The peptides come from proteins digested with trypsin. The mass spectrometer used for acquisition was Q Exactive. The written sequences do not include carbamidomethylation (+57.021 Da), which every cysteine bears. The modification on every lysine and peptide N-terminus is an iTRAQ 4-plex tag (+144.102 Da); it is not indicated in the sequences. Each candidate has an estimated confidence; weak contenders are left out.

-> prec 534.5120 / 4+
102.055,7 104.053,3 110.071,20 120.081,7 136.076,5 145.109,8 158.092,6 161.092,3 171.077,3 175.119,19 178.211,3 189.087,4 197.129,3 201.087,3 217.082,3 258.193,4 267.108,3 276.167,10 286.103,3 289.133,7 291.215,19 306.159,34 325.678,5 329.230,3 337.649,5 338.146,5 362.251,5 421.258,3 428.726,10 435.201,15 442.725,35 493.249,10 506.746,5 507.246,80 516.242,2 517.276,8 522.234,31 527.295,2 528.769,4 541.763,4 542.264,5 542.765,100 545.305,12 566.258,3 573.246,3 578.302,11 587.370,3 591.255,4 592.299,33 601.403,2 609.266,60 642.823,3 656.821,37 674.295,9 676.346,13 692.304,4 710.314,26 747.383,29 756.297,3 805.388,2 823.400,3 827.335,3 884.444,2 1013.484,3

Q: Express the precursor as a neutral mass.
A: Applying (m/z − 1.00728) × 4 yields 2134.019 Da.

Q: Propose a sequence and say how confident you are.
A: IASEMAHEAVELTSSEMR
Conf.: 0.99

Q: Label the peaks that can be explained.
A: E immonium at 102.055, M immonium at 104.053, H immonium at 110.071, cleaved tag at 145.109, y1-NH3 at 158.092, TS-CO internal at 161.092, TS-H2O internal at 171.077, y1 at 175.119, TS internal at 189.087, EA internal at 201.087, SE internal at 217.082, b1 at 258.193, HE internal at 267.108, y2-NH3 at 289.133, y2 at 306.159, b2 at 329.230, AHE internal at 338.146, y3 at 435.201, b7++ at 442.725, b8++ at 507.246, y4 at 522.234, b4-H2O at 527.295, b9++ at 542.765, b4 at 545.305, y5-H2O at 591.255, b10++ at 592.299, y5 at 609.266, b11++ at 656.821, b5 at 676.346, y6-H2O at 692.304, y6 at 710.314, b6 at 747.383, y7-H2O at 805.388, y7 at 823.400, b7 at 884.444, b8 at 1013.484

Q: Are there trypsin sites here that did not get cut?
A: Missed sites: 0.

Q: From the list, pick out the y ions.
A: y1, y2, y3, y4, y5, y6 and y7.

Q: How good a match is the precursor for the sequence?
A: theoretical_mz=534.5112; error=+1.5 ppm.